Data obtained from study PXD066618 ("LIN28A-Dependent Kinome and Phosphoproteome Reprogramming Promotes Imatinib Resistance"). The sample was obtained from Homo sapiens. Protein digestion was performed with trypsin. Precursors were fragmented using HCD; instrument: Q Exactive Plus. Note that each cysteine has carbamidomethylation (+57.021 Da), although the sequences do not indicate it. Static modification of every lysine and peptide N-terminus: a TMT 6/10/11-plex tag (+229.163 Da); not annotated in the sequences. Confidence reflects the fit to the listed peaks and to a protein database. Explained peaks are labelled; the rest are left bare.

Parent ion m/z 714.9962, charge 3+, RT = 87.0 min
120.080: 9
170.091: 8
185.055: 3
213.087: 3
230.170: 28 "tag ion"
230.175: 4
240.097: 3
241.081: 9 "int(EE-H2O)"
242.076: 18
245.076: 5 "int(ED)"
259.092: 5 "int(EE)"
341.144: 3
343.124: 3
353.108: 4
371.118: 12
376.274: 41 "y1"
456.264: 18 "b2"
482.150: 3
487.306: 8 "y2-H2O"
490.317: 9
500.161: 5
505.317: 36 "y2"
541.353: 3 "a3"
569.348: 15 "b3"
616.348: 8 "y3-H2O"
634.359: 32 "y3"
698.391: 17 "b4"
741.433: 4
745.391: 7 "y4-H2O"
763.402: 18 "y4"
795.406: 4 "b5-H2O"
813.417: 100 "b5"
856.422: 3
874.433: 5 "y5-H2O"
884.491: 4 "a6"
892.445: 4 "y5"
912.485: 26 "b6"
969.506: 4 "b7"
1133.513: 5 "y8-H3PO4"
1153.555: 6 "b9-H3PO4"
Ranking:
  PEIEDVGS[Phospho]DEEEEK [confident, 99%]
Chemical formula: C81[13C]8H142N17[15N]2O39P; Theoretical neutral mass: 2141.9659 Da; Share of listed intensity explained: 81%; Cleavages seen: 11 of 13; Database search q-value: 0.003; Observed mass: 2141.967 Da